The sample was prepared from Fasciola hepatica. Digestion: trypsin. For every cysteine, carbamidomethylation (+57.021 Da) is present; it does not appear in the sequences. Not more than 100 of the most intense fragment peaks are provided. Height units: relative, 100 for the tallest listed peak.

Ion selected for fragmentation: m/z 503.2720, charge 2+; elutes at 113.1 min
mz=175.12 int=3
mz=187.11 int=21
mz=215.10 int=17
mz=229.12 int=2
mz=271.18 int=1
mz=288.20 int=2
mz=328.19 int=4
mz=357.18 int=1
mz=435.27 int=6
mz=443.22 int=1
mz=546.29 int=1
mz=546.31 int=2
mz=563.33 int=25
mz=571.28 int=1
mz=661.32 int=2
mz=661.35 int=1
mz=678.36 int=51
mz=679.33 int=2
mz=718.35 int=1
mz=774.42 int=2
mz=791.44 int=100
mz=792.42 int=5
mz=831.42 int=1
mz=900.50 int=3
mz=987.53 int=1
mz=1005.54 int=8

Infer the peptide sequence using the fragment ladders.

With m/z 503.2720 and charge 2+, the precursor has a neutral mass of 1004.529 Da.

y ladder from the C-terminus, baseline water + proton = 19.018:
y1 175.12: +156.10 = R
y2 288.20: +113.08 = L/I
y3 435.27: +147.07 = F
y4 563.33: +128.06 = Q
y5 678.36: +115.03 = D
y6 791.44: +113.08 = L/I
Subtracting the last y ion from MH+: 214.10 = a gap that may be D + V (this step gives no order)

b series from the N-terminal end, starting value H+ (1.007):
b2 215.10: +214.09 = a gap that may be D + V (this step gives no order)
b3 328.19: +113.09 = L/I
b4 443.22: +115.03 = D
b5 571.28: +128.06 = Q
b6 718.35: +147.07 = F
b7 831.42: +113.07 = L/I
Last b ion to whole peptide (MH+, less water): 156.11 = R

From these steps alone: {214.09}LDQFLR. Mass does not tell L from I, so L stands for either.

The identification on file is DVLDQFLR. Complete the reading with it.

214.09 = DV (calculated 214.095)
Whole peptide: calculated 1004.529 Da, measured 1004.529.

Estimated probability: 99%
Interpreted peaks:
  175.12 y1
  288.20 y2
  435.27 y3
  563.33 y4
  678.36 y5
  791.44 y6
  215.10 b2
  328.19 b3
  443.22 b4
  571.28 b5
  718.35 b6
  831.42 b7
  271.18 y2-NH3
  546.31 y4-NH3
  661.32 y5-NH3
  774.42 y6-NH3
  187.11 a2
  1005.54 p
  229.12 LD internal
  357.18 LDQ internal